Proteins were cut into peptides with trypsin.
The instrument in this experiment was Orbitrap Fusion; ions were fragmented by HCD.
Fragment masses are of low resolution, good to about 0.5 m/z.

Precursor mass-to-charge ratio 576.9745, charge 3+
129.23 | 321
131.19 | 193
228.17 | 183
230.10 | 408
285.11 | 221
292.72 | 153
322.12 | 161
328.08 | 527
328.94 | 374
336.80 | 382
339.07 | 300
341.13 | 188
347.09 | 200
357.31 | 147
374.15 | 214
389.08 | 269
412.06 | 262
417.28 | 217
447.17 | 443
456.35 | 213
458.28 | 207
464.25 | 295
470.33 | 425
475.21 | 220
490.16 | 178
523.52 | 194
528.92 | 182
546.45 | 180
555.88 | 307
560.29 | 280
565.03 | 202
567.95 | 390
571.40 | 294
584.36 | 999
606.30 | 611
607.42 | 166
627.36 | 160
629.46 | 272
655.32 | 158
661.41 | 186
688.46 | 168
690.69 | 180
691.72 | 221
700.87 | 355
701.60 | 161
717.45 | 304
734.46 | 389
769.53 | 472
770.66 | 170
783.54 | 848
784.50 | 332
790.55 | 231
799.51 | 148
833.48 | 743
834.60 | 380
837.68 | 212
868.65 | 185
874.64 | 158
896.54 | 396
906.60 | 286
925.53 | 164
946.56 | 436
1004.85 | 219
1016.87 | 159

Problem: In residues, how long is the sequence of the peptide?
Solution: A total of 15 residues.

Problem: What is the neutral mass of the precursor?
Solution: 1727.902 Da, found by subtracting 1.00728 from the m/z and multiplying the difference by 3.

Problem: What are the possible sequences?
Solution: REALNAQIVQMQEAK
Confidence: 0.99

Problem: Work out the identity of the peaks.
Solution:
- y4, 475.21
- y5, 606.30
- y6, 734.46
- y7, 833.48
- y7^2+, 417.28
- y8, 946.56
- b3, 357.31
- b4, 470.33
- b5, 584.36
- b5^2+, 292.72
- b6, 655.32
- b7, 783.54
- b8, 896.54
- y4-17, 458.28
- a1 or y1-18, 129.23
- y5 13C, 607.42
- b7 13C, 784.50
- y7 13C, 834.60

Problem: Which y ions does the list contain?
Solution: y4, y5, y6, y7 and y8.

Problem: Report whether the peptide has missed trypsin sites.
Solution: The chain stayed uncut after R1, which makes 1.

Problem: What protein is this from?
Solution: ATP synthase epsilon chain (atpC, A0A1S1P610), residues 114 to 128.

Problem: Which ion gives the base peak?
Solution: m/z 584.36 is identified as b5, representing the first 5 residues (REALN), charge 1+.